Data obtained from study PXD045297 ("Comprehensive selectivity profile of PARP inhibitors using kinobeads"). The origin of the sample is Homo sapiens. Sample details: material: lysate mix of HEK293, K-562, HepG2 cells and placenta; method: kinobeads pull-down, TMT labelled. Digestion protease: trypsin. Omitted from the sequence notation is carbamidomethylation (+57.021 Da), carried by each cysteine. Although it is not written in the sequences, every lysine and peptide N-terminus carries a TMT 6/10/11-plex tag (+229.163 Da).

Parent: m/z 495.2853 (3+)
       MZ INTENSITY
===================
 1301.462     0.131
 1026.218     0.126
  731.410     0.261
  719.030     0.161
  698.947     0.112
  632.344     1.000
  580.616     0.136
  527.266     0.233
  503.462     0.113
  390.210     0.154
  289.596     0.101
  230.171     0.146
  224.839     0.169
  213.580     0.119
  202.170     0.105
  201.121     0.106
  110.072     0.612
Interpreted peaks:
m/z 110.07: imm H
m/z 201.12: internal-SI
m/z 230.17: cleaved tag
m/z 390.21: y3
m/z 527.27: y4
m/z 632.34: b4
m/z 731.41: b5
Peptide call: SSIDVLLHQSR
Reliability: strong, 85%
Alternative assignments: other (very weak, 15%)
Modifications: only the fixed ones
Precursor mass error: -1.1 ppm
Explained intensity: 66%
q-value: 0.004
Protein: DNA-dependent protein kinase catalytic subunit (PRKDC, P78527)
Protein positions: 3115-3125
Observed mass: 1482.834 Da